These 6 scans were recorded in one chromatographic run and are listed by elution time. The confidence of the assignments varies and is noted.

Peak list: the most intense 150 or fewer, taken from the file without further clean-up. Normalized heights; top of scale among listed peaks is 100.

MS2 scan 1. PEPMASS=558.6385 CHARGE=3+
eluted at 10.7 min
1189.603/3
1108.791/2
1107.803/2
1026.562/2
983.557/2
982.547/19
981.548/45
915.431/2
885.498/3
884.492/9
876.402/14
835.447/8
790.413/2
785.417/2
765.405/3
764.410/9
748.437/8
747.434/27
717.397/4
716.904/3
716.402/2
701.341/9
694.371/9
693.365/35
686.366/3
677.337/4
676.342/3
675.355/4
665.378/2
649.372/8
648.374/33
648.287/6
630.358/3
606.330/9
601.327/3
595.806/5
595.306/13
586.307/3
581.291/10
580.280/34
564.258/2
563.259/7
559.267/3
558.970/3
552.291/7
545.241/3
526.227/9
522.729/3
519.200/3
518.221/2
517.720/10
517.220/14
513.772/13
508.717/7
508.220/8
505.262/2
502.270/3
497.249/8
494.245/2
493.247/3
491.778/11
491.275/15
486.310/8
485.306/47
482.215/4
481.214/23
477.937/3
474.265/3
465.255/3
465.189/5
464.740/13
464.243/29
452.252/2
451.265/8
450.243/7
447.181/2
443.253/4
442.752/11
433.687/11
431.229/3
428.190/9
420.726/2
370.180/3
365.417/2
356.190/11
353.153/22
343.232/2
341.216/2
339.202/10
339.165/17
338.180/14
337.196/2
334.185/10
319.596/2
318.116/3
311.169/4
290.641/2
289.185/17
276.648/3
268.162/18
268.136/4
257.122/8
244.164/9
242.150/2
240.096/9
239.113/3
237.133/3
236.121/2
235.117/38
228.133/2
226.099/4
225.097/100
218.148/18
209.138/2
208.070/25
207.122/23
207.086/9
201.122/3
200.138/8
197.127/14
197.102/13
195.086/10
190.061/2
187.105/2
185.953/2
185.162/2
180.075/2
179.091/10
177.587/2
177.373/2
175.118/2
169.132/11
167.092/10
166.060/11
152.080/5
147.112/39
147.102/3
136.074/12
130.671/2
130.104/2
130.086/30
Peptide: SHQQVIPHVYPVAAK - 0.99
Formula: C77H120N22O20
Share of listed intensity explained: 70%
Source protein: Latent-transforming growth factor beta-binding protein 1 (LTBP1, Q14766)
Protein positions: 539-553
Specificity: one end was not made by the enzyme
Peak annotations:
147.112,y1
218.148,y2
289.185,y3
485.306,y5
648.374,y6
747.434,y7
884.492,y8
442.752,y8^2
981.548,y9
491.275,y9^2
225.097,b2
353.153,b3
481.214,b4
580.280,b5
290.641,b5^2
693.365,b6
790.413,b7
464.243,b8^2
513.772,b9^2
1189.603,b10
595.306,b10^2
764.410,b14^2
130.086,y1-17
200.138,y2-18
201.122,y2-17
716.904,y13-17^2
785.417,y14-17^2
207.086,b2-18
563.259,b5-17
675.355,b6-18
676.342,b6-17
338.180,b6-18^2
505.262,b9-17^2
586.307,b10-18^2
197.102,a2
169.132,int PV-28
197.127,int PV
207.122,int PH-28
209.138,int HV-28
228.133,int QV
235.117,int PH
237.133,int HV
242.150,int VAA
257.122,int QQ
268.162,int PVA
334.185,int PHV
339.202,int PVAA
341.216,int QVI
356.190,int QQV
431.229,int YPVA
493.247,int HQQV
497.249,int PHVY
136.074,Imm-Y
226.099,b2 13C
236.121,int PH 13C
443.253,y8^2 13C
482.215,b4 13C
486.310,y5 13C
491.778,y9^2 13C
564.258,b5-17 13C
595.806,b10^2 13C
649.372,y6 13C
694.371,b6 13C
748.437,y7 13C
885.498,y8 13C
982.547,y9 13C
983.557,y9 13C2

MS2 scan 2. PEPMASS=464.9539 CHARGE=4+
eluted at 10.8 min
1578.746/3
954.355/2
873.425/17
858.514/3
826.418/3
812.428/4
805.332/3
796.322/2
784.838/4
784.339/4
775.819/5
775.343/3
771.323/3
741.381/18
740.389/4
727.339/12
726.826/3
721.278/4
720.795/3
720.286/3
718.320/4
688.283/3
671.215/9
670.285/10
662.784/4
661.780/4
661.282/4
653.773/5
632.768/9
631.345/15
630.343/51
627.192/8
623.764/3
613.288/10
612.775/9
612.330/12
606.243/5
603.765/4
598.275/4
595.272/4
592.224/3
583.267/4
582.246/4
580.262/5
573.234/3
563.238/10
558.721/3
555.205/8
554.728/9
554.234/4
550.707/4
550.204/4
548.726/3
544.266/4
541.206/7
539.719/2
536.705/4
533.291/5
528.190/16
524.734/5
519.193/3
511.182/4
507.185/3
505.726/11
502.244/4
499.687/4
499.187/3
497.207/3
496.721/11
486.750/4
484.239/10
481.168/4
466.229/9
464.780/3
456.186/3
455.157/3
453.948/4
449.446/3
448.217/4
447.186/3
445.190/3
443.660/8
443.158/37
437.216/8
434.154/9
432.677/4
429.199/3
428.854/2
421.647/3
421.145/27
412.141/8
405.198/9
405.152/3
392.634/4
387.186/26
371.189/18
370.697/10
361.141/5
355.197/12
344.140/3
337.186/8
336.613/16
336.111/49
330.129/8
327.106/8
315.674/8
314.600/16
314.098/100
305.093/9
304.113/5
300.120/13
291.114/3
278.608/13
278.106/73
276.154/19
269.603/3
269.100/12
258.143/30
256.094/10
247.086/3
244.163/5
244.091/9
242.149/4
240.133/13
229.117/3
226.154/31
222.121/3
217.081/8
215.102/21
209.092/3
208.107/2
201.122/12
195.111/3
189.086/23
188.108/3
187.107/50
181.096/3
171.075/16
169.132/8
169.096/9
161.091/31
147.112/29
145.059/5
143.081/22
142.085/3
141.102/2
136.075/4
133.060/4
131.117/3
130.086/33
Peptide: TSTDLDVDVDQPKEEK with a calcium ion in place of two protons (+37.947 Da) (unlocalised) - 0.90
Source protein: Latent-transforming growth factor beta-binding protein 1 (LTBP1, Q14766)
Protein positions: 1331-1346
Peak annotations:
147.112,y1
276.154,y2
405.198,y3
533.291,y4
630.343,y5
315.674,y5^2
873.425,y7
437.216,y7^2
486.750,y8^2
544.266,y9^2
670.285,y11^2
726.826,y12^2
784.339,y13^2
189.086,b2
671.215,b6
130.086,y1-17
258.143,y2-18
387.186,y3-18
612.330,y5-18
740.389,y6-18
370.697,y6-18^2
371.189,y6-17^2
661.282,y11-18^2
775.819,y13-17^2
171.075,b2-18
161.091,a2
304.113,int STD
330.129,int DVD
337.186,int PKE-18
355.197,int PKE
429.199,int VDVD
484.239,int PKEE
631.345,y5 13C
661.780,y11-18^2 13C
784.838,y13^2 13C

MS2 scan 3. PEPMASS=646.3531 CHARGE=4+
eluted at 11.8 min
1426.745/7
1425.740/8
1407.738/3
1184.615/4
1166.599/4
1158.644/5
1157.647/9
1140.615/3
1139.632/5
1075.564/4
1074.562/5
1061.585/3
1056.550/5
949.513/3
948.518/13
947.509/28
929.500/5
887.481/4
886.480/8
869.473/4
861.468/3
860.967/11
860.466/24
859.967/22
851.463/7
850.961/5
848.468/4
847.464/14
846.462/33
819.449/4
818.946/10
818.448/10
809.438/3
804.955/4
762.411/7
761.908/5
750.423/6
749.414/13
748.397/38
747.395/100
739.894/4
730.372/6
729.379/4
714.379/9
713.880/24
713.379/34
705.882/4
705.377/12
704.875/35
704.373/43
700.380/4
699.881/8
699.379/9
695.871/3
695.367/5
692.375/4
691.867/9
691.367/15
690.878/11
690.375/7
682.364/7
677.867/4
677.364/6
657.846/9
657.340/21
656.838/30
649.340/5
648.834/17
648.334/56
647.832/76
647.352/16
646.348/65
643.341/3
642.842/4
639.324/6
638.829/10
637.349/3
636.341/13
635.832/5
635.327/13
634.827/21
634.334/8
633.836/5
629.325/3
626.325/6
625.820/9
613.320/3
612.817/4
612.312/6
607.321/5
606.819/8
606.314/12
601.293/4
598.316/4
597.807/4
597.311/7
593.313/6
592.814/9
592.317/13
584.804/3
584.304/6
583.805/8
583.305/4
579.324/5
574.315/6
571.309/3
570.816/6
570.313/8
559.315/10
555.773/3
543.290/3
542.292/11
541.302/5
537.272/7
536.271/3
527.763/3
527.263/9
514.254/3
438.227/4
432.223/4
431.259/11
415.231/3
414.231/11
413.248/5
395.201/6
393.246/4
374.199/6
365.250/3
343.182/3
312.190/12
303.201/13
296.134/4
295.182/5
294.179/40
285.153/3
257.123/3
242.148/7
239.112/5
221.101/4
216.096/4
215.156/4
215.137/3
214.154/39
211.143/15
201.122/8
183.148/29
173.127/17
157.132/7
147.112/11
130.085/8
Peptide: (+57.02)-ALGTHVIHSTHTLPLTVTSQQGVK - 0.70 or ALGTH(+57.02)VIHSTHTLPLTVTSQQGVK - 0.05 or another sequence or form - 0.25
The site of the modification is ambiguous.
Peak annotations for the first candidate:
147.112,y1
303.201,y3
431.259,y4
559.315,y5
747.395,y7
374.199,y7^2
846.462,y8
947.509,y9
1157.647,y11
579.324,y11^2
242.148,b2
537.272,b5
636.341,b6
886.480,b8
1074.562,b10
606.314,b11^2
656.838,b12^2
438.227,b12^3
1425.740,b13
713.379,b13^2
761.908,b14^2
818.448,b15^2
130.085,y1-17
413.248,y4-18
414.231,y4-17
542.292,y5-17
629.325,y6-17
729.379,y7-18
730.372,y7-17
929.500,y9-18
1139.632,y11-18
1056.550,b10-18
597.311,b11-18^2
1407.738,b13-18
704.373,b13-18^2
809.438,b15-18^2
859.967,b16-18^2
214.154,a2
646.348,precursor^4
861.468,precursor^3
173.127,int TV-28
183.148,int LP-28
201.122,int TV
211.143,int LP
215.137,int TL
216.096,int SQ
221.101,int TH-18
239.112,int TH
257.123,int QQ
285.153,int QGV
294.179,int TLP-18
296.134,int GTH
312.190,int TLP
395.201,int GTHV
215.156,a2 13C
295.182,int TLP-18 13C
415.231,y4-17 13C
597.807,b11-18^2 13C
606.819,b11^2 13C
607.321,b11^2 13C2
637.349,b6 13C
657.340,b12^2 13C
657.846,b12^2 13C2
704.875,b13-18^2 13C
705.377,b13-18^2 13C2
705.882,b13-18^2 13C3
713.880,b13^2 13C
714.379,b13^2 13C2
748.397,y7 13C
762.411,b14^2 13C
818.946,b15^2 13C
819.449,b15^2 13C2
847.464,y8 13C
848.468,y8 13C2
860.466,b16-18^2 13C
860.967,b16-18^2 13C2
887.481,b8 13C
948.518,y9 13C
949.513,y9 13C2
1075.564,b10 13C
1158.644,y11 13C
1426.745,b13 13C

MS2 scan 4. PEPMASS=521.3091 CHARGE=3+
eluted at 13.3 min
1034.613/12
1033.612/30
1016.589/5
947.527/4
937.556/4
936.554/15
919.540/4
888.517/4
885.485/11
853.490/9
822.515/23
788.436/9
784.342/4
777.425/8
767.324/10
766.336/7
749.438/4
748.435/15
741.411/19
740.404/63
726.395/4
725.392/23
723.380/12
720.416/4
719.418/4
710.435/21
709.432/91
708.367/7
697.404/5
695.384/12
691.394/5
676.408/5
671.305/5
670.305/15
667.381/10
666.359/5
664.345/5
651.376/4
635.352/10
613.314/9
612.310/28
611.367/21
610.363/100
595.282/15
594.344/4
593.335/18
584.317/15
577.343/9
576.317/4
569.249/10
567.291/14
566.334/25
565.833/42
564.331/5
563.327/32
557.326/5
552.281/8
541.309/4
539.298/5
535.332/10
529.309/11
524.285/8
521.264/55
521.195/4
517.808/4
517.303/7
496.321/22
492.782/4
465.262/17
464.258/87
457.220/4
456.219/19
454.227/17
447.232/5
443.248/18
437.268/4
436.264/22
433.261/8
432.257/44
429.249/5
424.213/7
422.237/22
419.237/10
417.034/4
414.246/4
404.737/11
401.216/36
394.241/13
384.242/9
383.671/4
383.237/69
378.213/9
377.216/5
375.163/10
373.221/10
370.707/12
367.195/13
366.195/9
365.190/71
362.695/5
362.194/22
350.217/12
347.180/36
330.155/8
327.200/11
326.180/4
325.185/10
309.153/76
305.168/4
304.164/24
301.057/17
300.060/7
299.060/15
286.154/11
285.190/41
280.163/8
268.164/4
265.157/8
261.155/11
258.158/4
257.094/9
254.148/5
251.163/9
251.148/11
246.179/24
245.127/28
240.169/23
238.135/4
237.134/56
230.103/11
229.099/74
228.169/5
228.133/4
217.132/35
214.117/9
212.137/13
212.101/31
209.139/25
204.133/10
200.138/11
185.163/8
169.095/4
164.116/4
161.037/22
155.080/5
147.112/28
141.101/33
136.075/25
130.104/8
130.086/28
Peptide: (+57.02)-VKFPPNIVNIHVK - 0.55 or VK(+57.02)FPPNIVNIHVK - 0.20 or another sequence or form - 0.25
The site of the modification is ambiguous.
Peak annotations for the first candidate:
147.112,y1
246.179,y2
383.237,y3
496.321,y4
610.363,y5
709.432,y6
822.515,y7
936.554,y8
1033.612,y9
517.303,y9^2
565.833,y10^2
285.190,b2
432.257,b3
529.309,b4
265.157,b4^2
740.404,b6
370.707,b6^2
853.490,b7
130.086,y1-17
228.169,y2-18
593.335,y5-17
1016.589,y9-17
268.164,b2-17
414.246,b3-18
723.380,b6-17
362.194,b6-17^2
309.153,int PPN
325.185,int PNI
327.200,int NIV
350.217,int IHV
365.190,int NIH
373.221,int KFP
422.237,int PPNI
456.219,int FPPN
464.258,int VNIH
651.376,int PNIVNI
362.695,b6-17^2 13C
366.195,int NIH 13C
384.242,y3 13C
433.261,b3 13C
457.220,int FPPN 13C
465.262,int VNIH 13C
517.808,y9^2 13C
566.334,y10^2 13C
611.367,y5 13C
710.435,y6 13C
741.411,b6 13C
937.556,y8 13C
1034.613,y9 13C

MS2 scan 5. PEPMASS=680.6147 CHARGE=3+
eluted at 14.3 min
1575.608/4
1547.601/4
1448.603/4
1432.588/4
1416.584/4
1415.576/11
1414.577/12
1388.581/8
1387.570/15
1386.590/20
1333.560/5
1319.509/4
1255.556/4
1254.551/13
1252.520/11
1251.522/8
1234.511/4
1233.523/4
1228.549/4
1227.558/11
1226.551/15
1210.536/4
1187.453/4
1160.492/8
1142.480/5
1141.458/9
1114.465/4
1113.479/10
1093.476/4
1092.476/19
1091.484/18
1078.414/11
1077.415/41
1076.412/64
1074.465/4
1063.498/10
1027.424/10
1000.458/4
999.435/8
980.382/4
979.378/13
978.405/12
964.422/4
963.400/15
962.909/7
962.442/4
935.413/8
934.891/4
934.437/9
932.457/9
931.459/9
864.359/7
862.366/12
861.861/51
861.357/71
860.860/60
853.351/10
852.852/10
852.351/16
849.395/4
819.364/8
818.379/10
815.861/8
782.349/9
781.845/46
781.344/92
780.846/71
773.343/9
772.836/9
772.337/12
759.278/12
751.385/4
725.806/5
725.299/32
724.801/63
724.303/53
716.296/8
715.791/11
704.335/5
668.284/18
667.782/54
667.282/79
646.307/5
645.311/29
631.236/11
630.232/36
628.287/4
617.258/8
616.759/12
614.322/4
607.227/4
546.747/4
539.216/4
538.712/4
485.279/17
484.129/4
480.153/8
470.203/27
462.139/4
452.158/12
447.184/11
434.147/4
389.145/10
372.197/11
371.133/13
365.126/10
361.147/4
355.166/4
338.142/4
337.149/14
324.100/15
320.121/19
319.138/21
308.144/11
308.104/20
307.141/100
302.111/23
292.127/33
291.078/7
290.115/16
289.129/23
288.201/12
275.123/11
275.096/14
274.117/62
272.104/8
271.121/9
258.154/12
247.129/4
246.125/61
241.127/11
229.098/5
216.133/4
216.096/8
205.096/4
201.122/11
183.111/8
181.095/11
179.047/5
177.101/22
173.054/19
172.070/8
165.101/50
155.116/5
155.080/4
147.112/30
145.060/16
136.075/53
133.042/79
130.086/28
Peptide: N(+0.98)GFC(+57.02)LNTRPGYEC(+57.02)YC(+57.02)K - 0.85 or NGFC(+57.02)LN(+0.98)TRPGYEC(+57.02)YC(+57.02)K - 0.10
The site of the modification is ambiguous.
Formula: C86H126N24O28S3
Share of listed intensity explained: 67%
Source protein: Latent-transforming growth factor beta-binding protein 1 (LTBP1, Q14766)
Protein positions: 1438-1453
Peak annotations for the first candidate:
147.112,y1
307.141,y2
470.203,y3
630.232,y4
759.278,y5
1076.412,y8
538.712,y8^2
616.759,y9^2
1333.560,y10
667.282,y10^2
724.303,y11^2
780.846,y12^2
860.860,y13^2
962.909,y15^2
173.054,b2
320.121,b3
480.153,b4
964.422,b8
130.086,y1-17
289.129,y2-18
290.115,y2-17
371.133,y5-18^2
715.791,y11-17^2
772.337,y12-17^2
852.351,y13-17^2
302.111,b3-18
462.139,b4-18
145.060,a2
292.127,a3
452.158,a4
155.080,int PG
177.101,int GF-28
205.096,int GF
216.096,int NT
258.154,int TR
308.104,int FC(+57.02)
324.100,int C(+57.02)Y
365.126,int GFC(+57.02)
372.197,int NTR
447.184,int PGYE
484.129,int C(+57.02)YC(+57.02)
485.279,int LNTR
133.042,Imm-C(cam)
136.075,Imm-Y
308.144,y2 13C
539.216,y8^2 13C
617.258,y9^2 13C
631.236,y4 13C
667.782,y10^2 13C
668.284,y10^2 13C2
716.296,y11-17^2 13C
724.801,y11^2 13C
725.299,y11^2 13C2
725.806,y11^2 13C3
772.836,y12-17^2 13C
773.343,y12-17^2 13C2
781.344,y12^2 13C
781.845,y12^2 13C2
782.349,y12^2 13C3
852.852,y13-17^2 13C
853.351,y13-17^2 13C2
861.357,y13^2 13C
861.861,y13^2 13C2
862.366,y13^2 13C3
1077.415,y8 13C
1078.414,y8 13C2

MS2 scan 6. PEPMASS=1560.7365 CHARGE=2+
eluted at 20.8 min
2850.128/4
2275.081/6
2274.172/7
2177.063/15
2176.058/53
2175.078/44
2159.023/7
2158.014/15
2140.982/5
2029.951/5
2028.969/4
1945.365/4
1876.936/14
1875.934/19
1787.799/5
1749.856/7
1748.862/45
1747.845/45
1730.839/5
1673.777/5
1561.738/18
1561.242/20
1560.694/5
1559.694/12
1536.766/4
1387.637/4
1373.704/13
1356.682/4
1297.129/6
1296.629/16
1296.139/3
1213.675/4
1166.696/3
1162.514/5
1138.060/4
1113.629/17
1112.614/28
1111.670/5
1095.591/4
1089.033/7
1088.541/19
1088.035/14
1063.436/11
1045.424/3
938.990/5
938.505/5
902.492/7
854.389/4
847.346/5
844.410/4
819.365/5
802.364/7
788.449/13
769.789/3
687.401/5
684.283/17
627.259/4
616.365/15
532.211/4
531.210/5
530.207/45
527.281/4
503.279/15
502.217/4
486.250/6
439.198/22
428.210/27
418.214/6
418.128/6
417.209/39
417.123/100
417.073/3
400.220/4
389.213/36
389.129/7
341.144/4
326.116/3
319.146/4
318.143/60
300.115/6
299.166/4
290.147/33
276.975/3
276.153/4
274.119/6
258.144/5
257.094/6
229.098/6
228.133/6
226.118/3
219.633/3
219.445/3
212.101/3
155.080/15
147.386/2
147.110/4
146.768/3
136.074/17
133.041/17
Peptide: C(+39.99)LC(+57.02)LPGYVPSDKPNYC(+57.02)TPLNTALNLEK - 0.75 or another sequence or form - 0.25
Peak annotations:
147.110,y1
276.153,y2
503.279,y4
616.365,y5
687.401,y6
788.449,y7
902.492,y8
1112.614,y10
1213.675,y11
1373.704,y12
1536.766,y13
1747.845,y15
1875.934,y16
2175.078,y19
1088.035,y19^2
1296.139,y23^2
257.094,b2
417.123,b3
530.207,b4
627.259,b5
684.283,b6
847.346,b7
258.144,y2-18
486.250,y4-17
1095.591,y10-17
1356.682,y12-17
1730.839,y15-17
2158.014,y19-17
229.098,a2
389.129,a3
502.217,a4
155.080,int PG
212.101,int PN
228.133,int LN
274.119,int LC(+57.02)
300.115,int PSD
318.143,int PGY
400.220,int LNTA
417.209,int PGYV
428.210,int PSDK
133.041,Imm-C(cam)
136.074,Imm-Y
319.146,int PGY 13C
418.128,b3 13C
418.214,int PGYV 13C
531.210,b4 13C
1088.541,y19^2 13C
1089.033,y19^2 13C2
1748.862,y15 13C
1749.856,y15 13C2
1876.936,y16 13C
2159.023,y19-17 13C

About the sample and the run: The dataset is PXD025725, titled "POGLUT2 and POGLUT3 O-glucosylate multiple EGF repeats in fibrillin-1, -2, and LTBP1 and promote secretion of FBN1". Source species: Homo sapiens. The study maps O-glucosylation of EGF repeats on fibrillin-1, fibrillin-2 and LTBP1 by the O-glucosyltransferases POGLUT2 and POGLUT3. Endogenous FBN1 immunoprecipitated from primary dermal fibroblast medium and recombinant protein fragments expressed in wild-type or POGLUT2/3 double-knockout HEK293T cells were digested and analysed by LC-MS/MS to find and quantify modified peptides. Sample details: strain: HEK293T; material: recombinant protein purified from conditioned medium; genotype: wild type; protein: LTBP1. The protease used was trypsin. MS/MS on Q Exactive, fragmentation by HCD.